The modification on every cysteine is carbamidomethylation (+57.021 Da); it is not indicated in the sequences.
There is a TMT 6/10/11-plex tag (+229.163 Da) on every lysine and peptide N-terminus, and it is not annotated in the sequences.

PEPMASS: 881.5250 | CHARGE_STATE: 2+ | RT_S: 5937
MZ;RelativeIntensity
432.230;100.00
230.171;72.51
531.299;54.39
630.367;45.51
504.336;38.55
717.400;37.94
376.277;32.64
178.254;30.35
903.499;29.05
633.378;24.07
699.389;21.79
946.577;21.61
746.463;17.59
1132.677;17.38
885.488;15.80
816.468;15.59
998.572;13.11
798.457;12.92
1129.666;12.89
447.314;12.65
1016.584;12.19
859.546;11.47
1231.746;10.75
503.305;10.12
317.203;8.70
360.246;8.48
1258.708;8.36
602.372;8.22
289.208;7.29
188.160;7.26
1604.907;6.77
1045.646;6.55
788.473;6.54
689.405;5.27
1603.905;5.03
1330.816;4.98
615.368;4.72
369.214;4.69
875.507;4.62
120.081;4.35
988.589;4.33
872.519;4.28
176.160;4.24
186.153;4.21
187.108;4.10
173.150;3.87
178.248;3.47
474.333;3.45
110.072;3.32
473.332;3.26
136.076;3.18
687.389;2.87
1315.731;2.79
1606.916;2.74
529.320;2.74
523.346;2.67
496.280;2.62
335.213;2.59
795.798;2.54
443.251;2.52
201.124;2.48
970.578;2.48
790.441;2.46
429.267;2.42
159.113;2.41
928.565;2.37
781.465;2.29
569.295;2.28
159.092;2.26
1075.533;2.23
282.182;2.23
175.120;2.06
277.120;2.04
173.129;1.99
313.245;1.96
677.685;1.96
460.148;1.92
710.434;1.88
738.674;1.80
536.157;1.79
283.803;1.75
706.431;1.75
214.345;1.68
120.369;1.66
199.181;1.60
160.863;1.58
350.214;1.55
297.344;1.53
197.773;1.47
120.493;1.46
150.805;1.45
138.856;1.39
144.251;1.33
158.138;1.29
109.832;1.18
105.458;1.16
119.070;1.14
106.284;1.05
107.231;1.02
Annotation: 376.277 = y1 | 447.314 = y2 | 504.336 = y3 | 633.378 = y4 | 746.463 = y5 | 859.546 = y6 | 946.577 = y7 | 1045.646 = y8 | 1132.677 = y9 | 1231.746 = y10 | 1330.816 = y11 | 317.203 = b1 | 432.230 = b2 | 531.299 = b3 | 630.367 = b4 | 717.400 = b5 | 816.468 = b6 | 903.499 = b7 | 1016.584 = b8 | 1129.666 = b9 | 1258.708 = b10 | 1315.731 = b11 | 615.368 = y4-H2O | 928.565 = y7-H2O | 699.389 = b5-H2O | 798.457 = b6-H2O | 885.488 = b7-H2O | 998.572 = b8-H2O | 289.208 = a1 | 503.305 = a3 | 602.372 = a4 | 689.405 = a5 | 788.473 = a6 | 875.507 = a7 | 988.589 = a8 | 872.519 = precursor-H2O++ | 159.113 = int(VS-CO) | 173.129 = int(SL-CO) | 187.108 = int(VS) | 201.124 = int(SL) | 443.251 = int(SLLE) | 230.171 = intact tag
Top candidate: SDVVSVSLLEGAK
Confidence: 0.99
Competing matches: n/a
Molecular formula: C72[13C]8H138N16[15N]2O25
Theoretical neutral mass: 1761.0290 Da
Error: +3.7 ppm
Cleavages seen: 12 of 12
Species: Desulfitobacterium hafniense
Precursor neutral mass: 1761.035 Da

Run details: Sample species: Desulfitobacterium hafniense DCB-2. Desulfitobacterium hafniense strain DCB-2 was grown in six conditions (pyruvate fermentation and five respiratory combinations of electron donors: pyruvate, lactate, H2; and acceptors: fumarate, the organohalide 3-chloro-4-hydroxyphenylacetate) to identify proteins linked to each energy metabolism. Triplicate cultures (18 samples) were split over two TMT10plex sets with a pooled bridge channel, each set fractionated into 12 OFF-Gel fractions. Digestion of the proteins employed trypsin. Which instrument and fragmentation? Orbitrap Fusion Lumos and HCD.